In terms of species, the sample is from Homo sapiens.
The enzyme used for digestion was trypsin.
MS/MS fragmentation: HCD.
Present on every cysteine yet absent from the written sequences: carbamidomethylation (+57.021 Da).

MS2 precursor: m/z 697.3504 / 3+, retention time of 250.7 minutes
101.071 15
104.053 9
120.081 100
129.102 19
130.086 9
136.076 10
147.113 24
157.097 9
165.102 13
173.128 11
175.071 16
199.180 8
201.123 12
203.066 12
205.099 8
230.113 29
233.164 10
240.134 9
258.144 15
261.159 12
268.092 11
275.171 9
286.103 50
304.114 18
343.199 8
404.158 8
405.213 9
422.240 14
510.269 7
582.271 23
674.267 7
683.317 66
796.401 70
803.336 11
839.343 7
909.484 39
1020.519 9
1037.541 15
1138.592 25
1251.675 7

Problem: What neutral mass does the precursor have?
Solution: The m/z less the proton mass (1.00728), all multiplied by 3, is 2089.029 Da.

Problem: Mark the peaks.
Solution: imm(F) at 120.081, y6 at 796.401, y5 at 683.317, b3-H2O at 286.103, y7 at 909.484, internal TQ at 230.113, y9 at 1138.592, y1 at 147.113, y4 at 582.271, y1-H2O at 129.102, b3 at 304.114, a2 at 175.071, y2-NH3 at 258.144, imm(Q) at 101.071, y8 at 1037.541, y3 at 422.240, internal SI at 201.123, b2 at 203.066, internal IF at 261.159, internal SI-CO at 173.128, internal IF-CO at 233.164, y2 at 275.171, y1-NH3 at 130.086, y8-NH3 at 1020.519, y3-NH3 at 405.213, imm(M) at 104.053, internal ITQ at 343.199, y8-H2O++ at 510.269, y10 at 1251.675

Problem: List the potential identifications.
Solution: DSTMGSIFITQLITCFQK
P(correct): 99%